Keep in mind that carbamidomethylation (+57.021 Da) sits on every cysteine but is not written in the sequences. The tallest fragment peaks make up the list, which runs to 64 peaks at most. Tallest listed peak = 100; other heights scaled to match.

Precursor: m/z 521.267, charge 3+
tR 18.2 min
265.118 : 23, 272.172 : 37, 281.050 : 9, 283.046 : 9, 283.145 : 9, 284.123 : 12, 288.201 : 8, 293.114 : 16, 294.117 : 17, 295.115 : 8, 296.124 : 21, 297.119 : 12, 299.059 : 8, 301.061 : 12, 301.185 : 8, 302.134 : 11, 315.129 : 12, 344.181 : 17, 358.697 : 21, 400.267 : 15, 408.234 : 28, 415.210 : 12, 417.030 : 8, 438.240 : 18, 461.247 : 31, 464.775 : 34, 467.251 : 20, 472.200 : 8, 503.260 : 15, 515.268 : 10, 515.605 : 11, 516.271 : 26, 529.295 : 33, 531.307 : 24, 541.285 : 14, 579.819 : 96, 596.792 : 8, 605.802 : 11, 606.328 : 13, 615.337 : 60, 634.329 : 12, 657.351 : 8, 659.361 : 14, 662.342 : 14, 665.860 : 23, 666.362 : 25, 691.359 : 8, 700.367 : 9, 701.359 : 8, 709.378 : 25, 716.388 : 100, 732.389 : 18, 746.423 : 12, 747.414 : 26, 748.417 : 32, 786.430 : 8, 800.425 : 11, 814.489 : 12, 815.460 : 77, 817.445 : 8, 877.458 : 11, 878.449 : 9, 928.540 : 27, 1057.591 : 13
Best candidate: GSSTATEIVGQMKPR (90%)
PTMs: none | Calculated monoisotopic mass: 1560.7930 Da | Intensity explained: 59% | From protein: Tat (Twin-arginine translocation) pathway signal sequence domain protein (MXAN_1003, Q1DDK9) | Taxon: Myxococcus xanthus | Order not shown by the fragments: G1-S2, P14-R15
Ion assignments:
272.17 y2
400.27 y3
531.31 y4
659.36 y5
716.39 y6
358.70 y6²⁺
815.46 y7
408.23 y7²⁺
928.54 y8
464.78 y8²⁺
1057.59 y9
529.30 y9²⁺
579.82 y10²⁺
615.34 y11²⁺
665.86 y12²⁺
709.38 y13²⁺
606.33 y11-H2O²⁺
657.35 y12-NH3²⁺
700.37 y13-H2O²⁺
315.13 b4-H2O
515.27 precursor-H2O³⁺
284.12 int(ATE-H2O)
302.13 int(ATE)
344.18 int(TEI)
515.61 precursor-H2O³⁺ 13C
666.36 y12²⁺ 13C

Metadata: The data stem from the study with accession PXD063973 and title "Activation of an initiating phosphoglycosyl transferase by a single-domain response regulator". Organism of origin: Myxococcus xanthus DK 1622. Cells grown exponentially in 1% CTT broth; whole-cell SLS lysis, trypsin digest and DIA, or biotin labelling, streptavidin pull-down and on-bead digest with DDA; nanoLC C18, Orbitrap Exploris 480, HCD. Sample details: strain: DK1622 background; material: cells. Protease: trypsin. Acquisition details: instrument Orbitrap Exploris 480, fragmentation HCD.